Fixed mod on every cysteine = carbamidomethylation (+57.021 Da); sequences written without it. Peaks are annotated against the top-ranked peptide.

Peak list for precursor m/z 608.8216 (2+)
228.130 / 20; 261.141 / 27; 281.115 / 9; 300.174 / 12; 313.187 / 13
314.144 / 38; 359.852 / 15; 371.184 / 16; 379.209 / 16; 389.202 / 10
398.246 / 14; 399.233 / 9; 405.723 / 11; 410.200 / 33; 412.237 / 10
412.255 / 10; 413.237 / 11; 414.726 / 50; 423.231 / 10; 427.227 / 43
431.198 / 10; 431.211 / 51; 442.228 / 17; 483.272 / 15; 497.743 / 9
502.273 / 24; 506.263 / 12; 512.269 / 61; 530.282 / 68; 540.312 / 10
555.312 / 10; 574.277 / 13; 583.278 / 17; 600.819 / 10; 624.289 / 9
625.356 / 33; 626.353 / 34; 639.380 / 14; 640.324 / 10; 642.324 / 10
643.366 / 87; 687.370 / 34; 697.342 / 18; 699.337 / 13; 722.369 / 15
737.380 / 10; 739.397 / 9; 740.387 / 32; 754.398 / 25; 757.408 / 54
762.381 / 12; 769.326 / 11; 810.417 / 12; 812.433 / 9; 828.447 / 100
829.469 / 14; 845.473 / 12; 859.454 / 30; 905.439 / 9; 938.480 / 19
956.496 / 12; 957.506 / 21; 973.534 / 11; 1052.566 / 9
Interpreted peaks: y2 (261.14), y3 (389.20), y5 (574.28), y6 (687.37), b4 (431.21), b5 (530.28), b6 (643.37), b7 (757.41), b8 (828.45), b9 (956.50), y4-18 (442.23), b5-18 (512.27), b6-18 (625.36), b7-18 (739.40), b7-17 (740.39), b9-18 (938.48), b10-17 (1052.57), internal-AQL (313.19), internal-NAQ (314.14), internal-LNAQ (427.23)
Rank 1: TTLDVLNAQLE, 0.99
Elemental formula: C52H89N13O20
Calculated mass: 1215.6347 Da
Error: -5.0 ppm
Matched intensity: 52%
Backbone bonds with an ion: 6 of 10
Protein's organism: Caulobacter vibrioides
Precursor neutral mass: 1215.629 Da
Specificity: one end was not made by the enzyme
Order taken from the database: T1-D4, L10-E11

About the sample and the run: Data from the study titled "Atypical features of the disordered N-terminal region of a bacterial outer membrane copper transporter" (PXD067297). Material from Caulobacter vibrioides NA1000 was analysed. The sample: strain: NA1000; medium: PYE. The peptides result from digestion with trypsin. For these measurements the instrument was timsTOF Pro.